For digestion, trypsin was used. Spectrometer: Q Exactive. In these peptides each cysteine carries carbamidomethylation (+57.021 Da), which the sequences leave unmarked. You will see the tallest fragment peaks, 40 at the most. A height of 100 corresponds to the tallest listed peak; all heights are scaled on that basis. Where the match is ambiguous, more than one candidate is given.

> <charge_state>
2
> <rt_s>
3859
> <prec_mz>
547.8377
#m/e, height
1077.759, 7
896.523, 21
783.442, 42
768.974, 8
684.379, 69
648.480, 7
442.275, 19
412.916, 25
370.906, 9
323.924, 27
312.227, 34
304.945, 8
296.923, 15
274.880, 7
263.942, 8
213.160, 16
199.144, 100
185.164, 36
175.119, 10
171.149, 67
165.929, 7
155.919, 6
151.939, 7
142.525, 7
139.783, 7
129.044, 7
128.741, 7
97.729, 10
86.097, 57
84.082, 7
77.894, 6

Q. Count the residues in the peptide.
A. 11 residues long.

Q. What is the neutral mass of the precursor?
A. In daltons, 1093.661, from (m/z − 1.00728) × 2.

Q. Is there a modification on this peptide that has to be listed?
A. No, there is none to report.

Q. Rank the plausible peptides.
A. VVLVGGQPAVR, probability 99%

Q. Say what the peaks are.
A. [(86.097, "imm. L/I"), (171.149, "a_2"), (175.119, "y_1"), (185.164, "internal VL-CO"), (199.144, "b_2"), (213.160, "internal VL"), (312.227, "b_3"), (442.275, "y_4"), (684.379, "y_7"), (783.442, "y_8"), (896.523, "y_9")]

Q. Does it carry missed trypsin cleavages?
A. There are none.